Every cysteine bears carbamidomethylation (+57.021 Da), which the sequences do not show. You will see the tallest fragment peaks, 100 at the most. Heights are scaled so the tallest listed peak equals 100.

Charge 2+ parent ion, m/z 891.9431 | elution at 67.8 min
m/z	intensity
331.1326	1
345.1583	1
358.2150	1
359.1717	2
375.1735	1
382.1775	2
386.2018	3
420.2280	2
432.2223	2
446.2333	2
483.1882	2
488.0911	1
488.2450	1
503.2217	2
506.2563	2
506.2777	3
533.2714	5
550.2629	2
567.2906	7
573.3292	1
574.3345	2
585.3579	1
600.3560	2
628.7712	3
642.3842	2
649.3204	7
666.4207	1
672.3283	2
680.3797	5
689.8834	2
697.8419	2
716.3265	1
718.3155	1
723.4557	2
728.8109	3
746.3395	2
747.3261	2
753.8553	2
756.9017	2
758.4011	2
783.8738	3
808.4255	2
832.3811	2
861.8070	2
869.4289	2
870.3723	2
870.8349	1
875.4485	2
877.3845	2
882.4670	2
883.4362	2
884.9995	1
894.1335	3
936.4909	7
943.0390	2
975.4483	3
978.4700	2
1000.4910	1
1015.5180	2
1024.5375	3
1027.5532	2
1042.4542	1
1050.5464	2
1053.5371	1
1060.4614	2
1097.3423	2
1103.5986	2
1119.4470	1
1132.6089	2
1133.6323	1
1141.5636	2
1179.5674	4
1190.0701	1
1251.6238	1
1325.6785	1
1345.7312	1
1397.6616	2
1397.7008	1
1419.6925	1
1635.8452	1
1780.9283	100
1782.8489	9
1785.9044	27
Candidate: SANIFAENQQLFASSR
Estimated confidence: secure
Other contenders: nothing close
Modifications: none; Theoretical neutral mass: 1781.8697 Da; Precursor mass error: +1.1 ppm; Explained intensity: 15%; Bond coverage: 9 of 15; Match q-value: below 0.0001; Residues the ladder does not order: S1-I4, A13-R16
Matched peaks:
567.29 → y5
936.49 → y8
533.27 → b5
680.38 → y6
1179.57 → y10
386.20 → b4
975.45 → b9
1050.55 → y9
550.26 → y5-NH3
808.43 → y7
1397.66 → y12
420.23 → y4
883.44 → precursor-NH3^2
716.33 → b7-NH3

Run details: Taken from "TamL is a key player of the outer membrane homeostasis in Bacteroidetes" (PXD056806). The biological source of the sample is Flavobacterium johnsoniae. Conditions of this sample: medium: CYE medium. Protease for the digest: trypsin. Acquisition instrument: timsTOF Pro.